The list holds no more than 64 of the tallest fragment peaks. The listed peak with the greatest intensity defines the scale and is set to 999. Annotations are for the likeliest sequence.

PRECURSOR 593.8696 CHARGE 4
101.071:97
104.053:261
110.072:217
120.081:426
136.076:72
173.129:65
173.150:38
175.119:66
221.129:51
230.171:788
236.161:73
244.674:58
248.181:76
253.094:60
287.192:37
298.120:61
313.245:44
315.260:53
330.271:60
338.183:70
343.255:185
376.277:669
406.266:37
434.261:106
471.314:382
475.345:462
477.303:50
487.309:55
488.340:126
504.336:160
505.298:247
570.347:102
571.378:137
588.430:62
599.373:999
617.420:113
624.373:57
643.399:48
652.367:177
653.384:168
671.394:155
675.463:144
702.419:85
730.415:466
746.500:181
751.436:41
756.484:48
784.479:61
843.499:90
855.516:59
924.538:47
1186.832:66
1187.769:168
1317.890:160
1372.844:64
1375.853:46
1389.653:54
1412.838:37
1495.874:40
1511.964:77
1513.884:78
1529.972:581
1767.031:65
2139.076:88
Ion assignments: 376.28 (y1 +K[+229.1629]) | 475.35 (y2 +V) | 588.43 (y3 +L) | 675.46 (y4 +S) | 746.50 (y5 +A) | 1317.89 (y8 +K[+229.1629]TI) | 1529.97 (y10 +PD) | 343.26 (b1 +[+229.1629]-I) | 471.31 (b2 +Q) | 599.37 (b3 +Q) | 730.42 (b4 +M) | 843.50 (b5 +L) | 1412.84 (b8 +PDK[+229.1629]) | 1513.88 (b9 +T) | 1511.96 (y10-H2O) | 756.48 (y10-H2O++) | 1495.87 (b9-H2O) | 1767.03 (b12-H2O) | 315.26 (a1) | 571.38 (a3) | 702.42 (a4) | 570.35 (internal PDK[+229.1629]) | 671.39 (internal PDK[+229.1629]T) | 784.48 (internal PDK[+229.1629]TI) | 855.52 (internal PDK[+229.1629]TIA) | 101.07 (immonium Q) | 104.05 (immonium M) | 230.17 (tag ion)
Likeliest peptide: [+229.1629]-IQQMLPDK[+229.1629]TIASLVK[+229.1629], 0.99
Modified residues: a TMT 6/10/11-plex tag on the N-terminus, a TMT 6/10/11-plex tag on K8 and a TMT 6/10/11-plex tag on K15; Theoretical neutral mass: 2371.4481 Da; Precursor mass error: +0.5 ppm; Taxon: Homo sapiens; Precursor neutral mass: 2371.449 Da

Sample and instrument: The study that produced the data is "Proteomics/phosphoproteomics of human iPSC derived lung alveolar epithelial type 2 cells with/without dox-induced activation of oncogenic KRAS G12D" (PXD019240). The sample comes from Homo sapiens. Conditions of this sample: strain: iPSC line with NKX2-1 GFP and SFTPC tdTomato reporters; material: iPSC-derived alveolar epithelial type 2 cells; genotype: doxycycline-inducible KRAS G12D in AAVS1; extract: whole proteome; tmt mix: doxycycline vs vehicle. Proteins were proteolysed with trypsin. Measurements were performed with Q Exactive HF-X as the instrument. These are deconvoluted peaks, so an ion of higher charge, the precursor included, can appear at its 1+ m/z.